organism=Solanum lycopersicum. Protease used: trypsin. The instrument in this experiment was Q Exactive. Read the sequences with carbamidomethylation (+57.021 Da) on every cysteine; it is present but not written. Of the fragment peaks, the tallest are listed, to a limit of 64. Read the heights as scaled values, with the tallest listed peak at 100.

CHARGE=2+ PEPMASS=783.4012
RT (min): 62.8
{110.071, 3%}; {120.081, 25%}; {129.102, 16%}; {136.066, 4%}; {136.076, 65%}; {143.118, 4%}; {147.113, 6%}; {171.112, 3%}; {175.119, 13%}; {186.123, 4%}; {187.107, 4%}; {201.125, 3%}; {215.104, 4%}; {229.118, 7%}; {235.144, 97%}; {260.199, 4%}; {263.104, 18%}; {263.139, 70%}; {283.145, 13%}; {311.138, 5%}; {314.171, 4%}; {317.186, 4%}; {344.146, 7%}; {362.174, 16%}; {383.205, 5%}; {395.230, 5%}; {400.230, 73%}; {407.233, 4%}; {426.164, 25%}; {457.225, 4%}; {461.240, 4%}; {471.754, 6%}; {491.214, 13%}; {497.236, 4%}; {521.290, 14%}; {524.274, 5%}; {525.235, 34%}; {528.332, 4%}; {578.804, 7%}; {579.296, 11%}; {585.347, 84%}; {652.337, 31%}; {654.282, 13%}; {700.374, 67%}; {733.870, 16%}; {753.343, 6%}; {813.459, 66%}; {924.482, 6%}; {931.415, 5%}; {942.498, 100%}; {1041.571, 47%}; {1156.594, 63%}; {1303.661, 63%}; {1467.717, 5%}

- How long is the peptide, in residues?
  It has 14 residues.

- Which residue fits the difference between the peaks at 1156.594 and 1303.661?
  Gap: 147.067 | Match: phenylalanine (F) | Residue mass: 147.068

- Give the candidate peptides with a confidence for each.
  1. VYFDVEIDGKPAGR [0.99]

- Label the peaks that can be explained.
  120.081 = imm. F, 136.076 = imm. Y, 175.119 = y1, 186.123 = int. GK, 187.107 = int. DV-CO, 201.125 = int. VE-CO, 215.104 = int. DV, 229.118 = int. VE, 235.144 = a2, 263.104 = int. FD, 263.139 = b2, 283.145 = int. YF-CO, 311.138 = int. YF, 344.146 = int. DVE, 362.174 = int. FDV, 383.205 = y4-NH3, 400.230 = y4, 407.233 = y8^2, 426.164 = int. YFD, 471.754 = y9^2, 491.214 = int. FDVE, 497.236 = a4, 521.290 = y10^2, 525.235 = b4, 578.804 = y11^2, 585.347 = y6, 652.337 = y12^2, 700.374 = y7, 733.870 = y13^2, 753.343 = b6, 813.459 = y8, 924.482 = y9-H2O, 942.498 = y9, 1041.571 = y10, 1156.594 = y11, 1303.661 = y12

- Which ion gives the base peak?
  The signal at m/z 942.498 is annotated y9: the last 9 residues (EIDGKPAGR), charge 1+.

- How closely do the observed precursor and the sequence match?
  Theoretical m/z 783.4016; mass error -0.5 ppm.

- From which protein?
  Peptidyl-prolyl cis-trans isomerase (A0A3Q7H1T0), residues 84 to 97.

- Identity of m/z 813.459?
  Peak m/z 813.459 -> y8: the last 8 residues (IDGKPAGR), charge 1+.